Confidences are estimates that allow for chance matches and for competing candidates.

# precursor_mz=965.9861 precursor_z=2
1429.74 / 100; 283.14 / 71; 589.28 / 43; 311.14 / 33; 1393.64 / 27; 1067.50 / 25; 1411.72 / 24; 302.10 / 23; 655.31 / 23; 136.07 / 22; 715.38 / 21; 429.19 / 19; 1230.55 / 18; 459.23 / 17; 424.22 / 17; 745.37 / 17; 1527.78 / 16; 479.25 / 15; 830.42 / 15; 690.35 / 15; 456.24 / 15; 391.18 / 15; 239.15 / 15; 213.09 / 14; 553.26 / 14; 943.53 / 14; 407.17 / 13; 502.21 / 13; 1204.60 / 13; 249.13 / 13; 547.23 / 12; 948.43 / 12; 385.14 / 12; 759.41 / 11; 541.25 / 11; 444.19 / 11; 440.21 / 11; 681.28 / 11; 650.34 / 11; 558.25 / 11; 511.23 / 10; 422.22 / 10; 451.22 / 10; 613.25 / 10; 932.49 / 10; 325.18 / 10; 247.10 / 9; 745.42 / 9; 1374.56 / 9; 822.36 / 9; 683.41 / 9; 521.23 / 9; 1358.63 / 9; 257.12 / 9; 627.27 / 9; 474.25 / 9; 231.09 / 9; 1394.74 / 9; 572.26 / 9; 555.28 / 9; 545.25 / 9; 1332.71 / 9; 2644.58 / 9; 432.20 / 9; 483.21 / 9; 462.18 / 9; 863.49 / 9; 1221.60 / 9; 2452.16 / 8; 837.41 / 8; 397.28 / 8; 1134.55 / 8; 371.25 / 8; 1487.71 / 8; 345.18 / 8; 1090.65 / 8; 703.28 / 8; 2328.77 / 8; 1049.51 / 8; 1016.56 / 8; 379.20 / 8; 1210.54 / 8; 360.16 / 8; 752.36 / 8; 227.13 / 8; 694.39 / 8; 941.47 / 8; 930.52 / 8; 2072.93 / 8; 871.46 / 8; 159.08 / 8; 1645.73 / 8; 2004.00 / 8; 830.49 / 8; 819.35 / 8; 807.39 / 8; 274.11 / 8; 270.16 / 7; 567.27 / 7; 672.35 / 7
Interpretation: GEDVTPQNFLAVLRGDAE
Chance of being right: 0.90
PTMs: none
Chemical formula: C83H131N23O30
Calculated mass: 1929.9432 Da
Bond coverage: 8 of 17
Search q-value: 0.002
From protein: Legumain (LGMN, Q99538)
Protein's organism: Homo sapiens
Observed mass: 1929.958 Da
Order taken from the database: G1-D3, V4-T5, N8-F9, V12-L13, R14-E18
Fragment ions: 1429.74 = y13, 1411.72 = y13-H2O, 302.10 = b3, 715.38 = y13²⁺, 830.42 = y8, 943.53 = y9, 502.21 = b5, 1204.60 = y11, 547.23 = y5, 759.41 = y7, 1332.71 = y12, 397.28 = LAVL internal, 159.08 = a2, 274.11 = a3
Apparently also in the isolation window: FYLLYYTEFTPTEKD (2+), giving 391.18 = y3, 424.22 = b3, 589.28 = y5, 1067.50 = y9, 1230.55 = y10

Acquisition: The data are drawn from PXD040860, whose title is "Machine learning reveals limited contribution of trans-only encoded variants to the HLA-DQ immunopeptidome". Origin (species): Homo sapiens. Experimental condition: run type: fraction series; strain: IHW09013; material: HLA-homozygous B lymphoblastoid cells; medium: RPMI with 15% fetal bovine serum and sodium pyruvate; extract: HLA-DQ-bound peptides (SPVL3 antibody affinity eluate); fraction: RP-HPLC fraction 26. Digestion protocol: none (no protease). The spectra were recorded on TripleTOF 5600.